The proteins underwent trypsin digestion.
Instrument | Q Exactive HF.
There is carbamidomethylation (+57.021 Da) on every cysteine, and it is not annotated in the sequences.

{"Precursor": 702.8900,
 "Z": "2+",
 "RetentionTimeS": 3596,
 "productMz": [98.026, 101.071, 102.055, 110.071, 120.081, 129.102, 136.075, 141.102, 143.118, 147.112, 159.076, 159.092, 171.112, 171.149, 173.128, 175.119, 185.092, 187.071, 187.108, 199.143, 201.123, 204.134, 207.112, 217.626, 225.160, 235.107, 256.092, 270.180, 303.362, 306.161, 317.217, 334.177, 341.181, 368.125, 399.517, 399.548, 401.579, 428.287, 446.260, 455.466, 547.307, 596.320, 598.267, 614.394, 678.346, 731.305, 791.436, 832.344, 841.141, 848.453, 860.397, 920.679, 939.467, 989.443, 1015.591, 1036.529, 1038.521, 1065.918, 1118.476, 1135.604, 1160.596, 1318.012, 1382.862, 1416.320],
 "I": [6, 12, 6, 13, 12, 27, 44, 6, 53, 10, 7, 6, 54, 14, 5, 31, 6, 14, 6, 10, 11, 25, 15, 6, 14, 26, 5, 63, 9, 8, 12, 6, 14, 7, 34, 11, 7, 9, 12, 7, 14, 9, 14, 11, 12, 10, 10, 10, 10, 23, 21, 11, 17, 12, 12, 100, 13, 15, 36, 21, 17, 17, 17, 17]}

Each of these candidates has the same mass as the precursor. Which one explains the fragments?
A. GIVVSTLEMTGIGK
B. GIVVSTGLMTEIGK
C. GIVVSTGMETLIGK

B; GIVVSTGLMTEIGK. How many b and y ions does each candidate match? 8 for A, 12 for B and 9 for C.

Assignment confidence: 99%
Ion assignments: y10 = 1036.53, b3 = 270.18, b2 = 171.11, a2 = 143.12, y1-H2O = 129.10, y2 = 204.13, y8 = 848.45, y11 = 1135.60, y5 = 547.31, y3 = 317.22, y4 = 446.26, y6 = 678.35, y7 = 791.44, y1 = 147.11, y2-NH3 = 187.11, E immonium = 102.06